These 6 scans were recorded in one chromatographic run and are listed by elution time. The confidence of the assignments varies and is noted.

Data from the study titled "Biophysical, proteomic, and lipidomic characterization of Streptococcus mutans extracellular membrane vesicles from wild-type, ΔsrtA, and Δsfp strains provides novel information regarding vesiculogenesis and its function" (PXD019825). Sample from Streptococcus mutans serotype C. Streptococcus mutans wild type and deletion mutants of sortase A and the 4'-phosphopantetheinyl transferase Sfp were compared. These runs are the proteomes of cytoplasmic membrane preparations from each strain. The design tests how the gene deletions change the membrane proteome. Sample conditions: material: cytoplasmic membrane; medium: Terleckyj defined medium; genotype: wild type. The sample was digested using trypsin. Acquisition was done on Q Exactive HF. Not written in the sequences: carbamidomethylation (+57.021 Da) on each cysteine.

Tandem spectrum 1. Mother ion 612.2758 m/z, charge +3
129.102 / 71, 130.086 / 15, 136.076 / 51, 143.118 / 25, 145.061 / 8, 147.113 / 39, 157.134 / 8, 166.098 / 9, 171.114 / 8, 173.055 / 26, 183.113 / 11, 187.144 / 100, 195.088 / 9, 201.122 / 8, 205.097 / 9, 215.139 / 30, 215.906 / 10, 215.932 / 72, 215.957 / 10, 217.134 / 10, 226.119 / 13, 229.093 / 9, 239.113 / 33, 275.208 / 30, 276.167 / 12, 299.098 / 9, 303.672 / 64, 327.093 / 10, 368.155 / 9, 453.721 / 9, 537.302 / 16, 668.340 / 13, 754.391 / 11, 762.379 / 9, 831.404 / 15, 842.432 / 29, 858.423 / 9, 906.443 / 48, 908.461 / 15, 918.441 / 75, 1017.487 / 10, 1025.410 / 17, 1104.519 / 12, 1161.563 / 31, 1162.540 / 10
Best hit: N[Deamidated]GGNMGAAGSVSYMFDKK
Est. probability: 85%
Elemental formula: C77H119N21O27S2 | Precursor mass error: +1.6 ppm | Source protein: Probable transcriptional regulatory protein SMU_1789c (SMU_1789c, Q8DSJ4) | Protein's organism: Streptococcus mutans | Residues whose order the peaks leave open: N1-G2, G3-A8, S10-V11, F15-D16
Peak identities:
147.113	y1
275.208	y2
537.302	y4
668.340	y5
831.404	y6
918.441	y7
1104.519	y9
1161.563	y10
173.055	b2
129.102	y1-H2O
130.086	y1-NH3
327.093	b4-NH3
145.061	a2
229.093	int. GGN
136.076	immonium Y

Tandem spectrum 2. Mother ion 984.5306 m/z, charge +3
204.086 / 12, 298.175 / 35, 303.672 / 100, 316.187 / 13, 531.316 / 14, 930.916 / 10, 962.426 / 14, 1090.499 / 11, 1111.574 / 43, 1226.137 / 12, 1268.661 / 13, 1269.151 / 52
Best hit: TTLVSNLGSTNVVHQALIRNDADIAATR isolated at M+1
Est. probability: 60%
Peak identities:
531.316	y5
1111.574	y21²⁺
1268.661	y24²⁺
316.187	b3
298.175	b3-H2O

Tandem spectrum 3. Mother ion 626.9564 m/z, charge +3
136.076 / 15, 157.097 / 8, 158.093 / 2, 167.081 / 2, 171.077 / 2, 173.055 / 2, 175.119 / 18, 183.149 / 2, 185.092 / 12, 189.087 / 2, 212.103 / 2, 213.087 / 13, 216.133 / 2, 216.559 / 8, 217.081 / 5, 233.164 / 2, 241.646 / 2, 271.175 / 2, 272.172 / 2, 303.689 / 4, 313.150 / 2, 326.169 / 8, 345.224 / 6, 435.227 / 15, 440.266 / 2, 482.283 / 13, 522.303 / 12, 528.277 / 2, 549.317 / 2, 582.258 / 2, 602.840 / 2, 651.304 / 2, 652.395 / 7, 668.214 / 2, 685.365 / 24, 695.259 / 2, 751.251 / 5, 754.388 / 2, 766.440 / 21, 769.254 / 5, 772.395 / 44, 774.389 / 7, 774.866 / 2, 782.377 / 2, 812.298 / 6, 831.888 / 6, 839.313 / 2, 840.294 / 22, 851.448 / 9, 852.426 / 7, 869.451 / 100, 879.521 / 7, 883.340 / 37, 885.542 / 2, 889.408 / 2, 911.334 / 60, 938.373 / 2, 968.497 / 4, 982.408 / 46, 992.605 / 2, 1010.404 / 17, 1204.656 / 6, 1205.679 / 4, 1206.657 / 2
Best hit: TDDNAETAAVPSYSFIR with a sodium ion in place of a proton (+21.982 Da); the site is not settled
Est. probability: 90%
Peak identities:
175.119	y1
522.303	y4
685.365	y5
772.395	y6
869.451	y7
435.227	y7²⁺
831.888	y15²⁺
889.408	y16²⁺
217.081	b2
668.214	b6
769.254	b7
840.294	b8
911.334	b9
1010.404	b10
158.093	y1-NH3
271.175	y2-NH3
754.388	y6-H2O
851.448	y7-H2O
852.426	y7-NH3
751.251	b7-H2O
189.087	a2
812.298	a8
883.340	a9
982.408	a10
157.097	int. PS-CO
167.081	int. PS-H2O
185.092	int. PS
582.258	int. PSYSF
136.076	immonium Y

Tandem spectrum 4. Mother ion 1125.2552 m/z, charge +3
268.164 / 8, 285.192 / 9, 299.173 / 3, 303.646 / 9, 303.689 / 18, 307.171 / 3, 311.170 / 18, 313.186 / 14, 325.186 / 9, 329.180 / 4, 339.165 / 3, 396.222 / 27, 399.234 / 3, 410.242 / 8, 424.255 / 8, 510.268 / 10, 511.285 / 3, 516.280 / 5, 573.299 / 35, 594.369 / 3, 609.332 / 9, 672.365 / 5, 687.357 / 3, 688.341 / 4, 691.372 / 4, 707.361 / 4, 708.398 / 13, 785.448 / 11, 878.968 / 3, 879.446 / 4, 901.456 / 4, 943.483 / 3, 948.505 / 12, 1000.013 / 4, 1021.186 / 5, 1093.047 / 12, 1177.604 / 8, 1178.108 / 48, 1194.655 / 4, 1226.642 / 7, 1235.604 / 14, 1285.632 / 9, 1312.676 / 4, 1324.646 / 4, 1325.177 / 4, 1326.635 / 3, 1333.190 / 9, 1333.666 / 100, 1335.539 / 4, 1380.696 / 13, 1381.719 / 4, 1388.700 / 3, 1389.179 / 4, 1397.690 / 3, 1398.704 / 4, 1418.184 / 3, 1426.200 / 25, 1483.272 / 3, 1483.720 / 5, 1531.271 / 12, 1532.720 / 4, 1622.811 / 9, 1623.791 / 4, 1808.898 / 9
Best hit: VVNPLGQPVDGLGEIETTATRPVEAAAPGVMQ[Deamidated]R
Est. probability: 75%
Peak identities:
688.341	y6
901.456	y9
1226.642	y12
878.968	y17²⁺
943.483	y18²⁺
1000.013	y19²⁺
1093.047	y21²⁺
1178.108	y23²⁺
1235.604	y24²⁺
1333.666	y26²⁺
1397.690	y27²⁺
1426.200	y28²⁺
1531.271	y30²⁺
1021.186	y30³⁺
313.186	b3
410.242	b4
708.398	b7
1324.646	y26-H2O²⁺
1325.177	y26-NH3²⁺
1388.700	y27-H2O²⁺
1389.179	y27-NH3²⁺
691.372	b7-NH3
285.192	a3
268.164	int. PLG
299.173	int. LGQ
311.170	int. VNP
325.186	int. NPL
396.222	int. PLGQ
424.255	int. VNPL

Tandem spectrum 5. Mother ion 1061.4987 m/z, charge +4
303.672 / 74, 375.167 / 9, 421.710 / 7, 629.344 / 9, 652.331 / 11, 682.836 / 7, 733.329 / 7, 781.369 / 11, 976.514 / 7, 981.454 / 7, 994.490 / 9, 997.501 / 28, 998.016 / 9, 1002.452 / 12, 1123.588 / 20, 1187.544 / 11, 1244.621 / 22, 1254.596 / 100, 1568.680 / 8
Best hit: TRAGKDYLAFTFQDDSGEISGNLWDAQPYNVEEFTAGK isolated at M+2
Est. probability: 40%
Runners-up: TRAGKDYLAFTFQ[Deamidated]DDSGEISGNLWDAQPYNVEEFTAGK isolated at M+1 [10%]
A deamidated peptide is hard to tell from a heavier isotope of the unmodified one.
Peak identities (first sequence):
652.331	y6
781.369	y7
994.490	y9
1254.596	y11
629.344	b6
976.514	b9
1123.588	b10
1187.544	b22²⁺
682.836	y12-H2O²⁺
375.167	int. PYN

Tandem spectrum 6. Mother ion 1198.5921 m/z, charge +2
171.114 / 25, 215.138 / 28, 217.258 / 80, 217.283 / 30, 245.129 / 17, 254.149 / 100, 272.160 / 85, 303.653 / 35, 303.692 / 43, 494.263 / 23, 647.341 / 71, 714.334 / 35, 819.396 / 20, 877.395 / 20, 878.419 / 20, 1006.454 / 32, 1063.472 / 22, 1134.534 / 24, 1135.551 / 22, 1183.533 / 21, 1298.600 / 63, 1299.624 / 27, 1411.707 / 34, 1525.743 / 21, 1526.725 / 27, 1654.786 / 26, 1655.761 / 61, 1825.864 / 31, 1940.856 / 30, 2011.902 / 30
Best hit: GLTLADGIDEIYKEYGYFAEK isolated at M+1
Est. probability: 90%
Elemental formula: C111H163N23O36 | Source protein: Phosphoglucomutase (IGS65_002860, A0AAX1K4R5) | Protein's organism: Streptococcus mutans | Residues whose order the peaks leave open: G1-L2, L4-I8, D9-Y12, G16-Y17, F18-K21
Peak identities:
494.263	y4
714.334	y6
877.395	y7
1006.454	y8
1134.534	y9
1654.786	y13
171.114	b2
272.160	b3
254.149	b3-H2O